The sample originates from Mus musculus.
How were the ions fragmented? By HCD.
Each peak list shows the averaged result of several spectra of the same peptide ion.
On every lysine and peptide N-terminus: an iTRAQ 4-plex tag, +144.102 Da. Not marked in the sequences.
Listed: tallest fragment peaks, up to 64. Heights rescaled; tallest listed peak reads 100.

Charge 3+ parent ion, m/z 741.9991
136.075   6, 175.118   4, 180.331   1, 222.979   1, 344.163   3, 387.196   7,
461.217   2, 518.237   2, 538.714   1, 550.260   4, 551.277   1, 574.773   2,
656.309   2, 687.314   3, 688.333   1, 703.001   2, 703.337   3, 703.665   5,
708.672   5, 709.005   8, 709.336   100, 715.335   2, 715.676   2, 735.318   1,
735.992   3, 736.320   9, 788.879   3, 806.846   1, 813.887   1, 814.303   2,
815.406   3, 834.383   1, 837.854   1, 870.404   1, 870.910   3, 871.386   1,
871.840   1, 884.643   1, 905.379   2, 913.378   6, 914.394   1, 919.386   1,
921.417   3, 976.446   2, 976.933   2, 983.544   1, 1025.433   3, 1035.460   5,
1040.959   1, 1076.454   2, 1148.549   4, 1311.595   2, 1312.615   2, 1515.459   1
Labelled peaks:
136.075	immonium Y
175.118	y1
344.163	y5 2+
387.196	y3
461.217	y7 2+
518.237	y8 2+
550.260	y4
574.773	y9 2+
656.309	y10 2+
687.314	y5
709.336	p-H3PO4 3+
735.992	p-H2O 3+
736.320	p-NH3 3+
788.879	b13-H3PO4 2+
814.303	b6
815.406	b7-H3PO4
834.383	y6
837.854	b13 2+
870.404	b14-H3PO4 2+
870.910	y14 2+
913.378	b7
914.394	b7 isotope
919.386	b14 2+
921.417	y7
976.446	b16-H3PO4 2+
976.933	b16-H3PO4 2+ isotope
1025.433	b16 2+
1035.460	y8
1076.454	b8
1148.549	y9
1311.595	y10
1312.615	y10 isotope
Leading candidate: TAS(ph)ESNVYLNSFHYPDR [weak]; else TASES(ph)NVYLNSFHYPDR [very weak]; else T(ph)ASESNVYLNSFHYPDR [very weak]
Same sequence; the site is what is uncertain.